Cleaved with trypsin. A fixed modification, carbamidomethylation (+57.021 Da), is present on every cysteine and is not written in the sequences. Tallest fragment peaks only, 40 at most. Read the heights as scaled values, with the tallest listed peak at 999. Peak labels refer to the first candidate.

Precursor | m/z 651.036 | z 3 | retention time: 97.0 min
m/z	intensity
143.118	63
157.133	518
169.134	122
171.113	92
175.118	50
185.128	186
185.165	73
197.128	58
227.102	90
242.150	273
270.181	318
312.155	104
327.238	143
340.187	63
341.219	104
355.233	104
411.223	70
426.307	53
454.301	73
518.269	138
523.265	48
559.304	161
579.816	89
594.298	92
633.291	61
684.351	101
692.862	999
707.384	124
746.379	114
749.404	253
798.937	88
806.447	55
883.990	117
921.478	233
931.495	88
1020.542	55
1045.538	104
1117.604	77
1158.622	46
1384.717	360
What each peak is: 175.118 y1 +R, 518.269 y5, 633.291 y6 +D, 746.379 y7 +L, 931.495 y9 +GK, 1045.538 y10 +N, 1158.622 y11 +L, 579.816 y11^2, 1384.717 y13 +PE, 692.862 y13^2, 749.404 y14^2 +I, 798.937 y15^2 +V, 883.990 y17^2 +GL, 185.128 b2 +AI, 242.150 b3 +G, 355.233 b4 +L, 454.301 b5 +V, 684.351 y13-17^2, 157.133 a2, 327.238 a4, 426.307 a5, 143.118 internal-IG-28, 171.113 internal-IG, 227.102 internal-PE, 270.181 internal-GLV, 340.187 internal-IPE
Candidates, best first:
#1 AIGLVIPELNGKLDGSAQR: 99%
Calculated monoisotopic mass: 1950.0898 Da; Explained intensity: 77%; Bond coverage: 12 of 18; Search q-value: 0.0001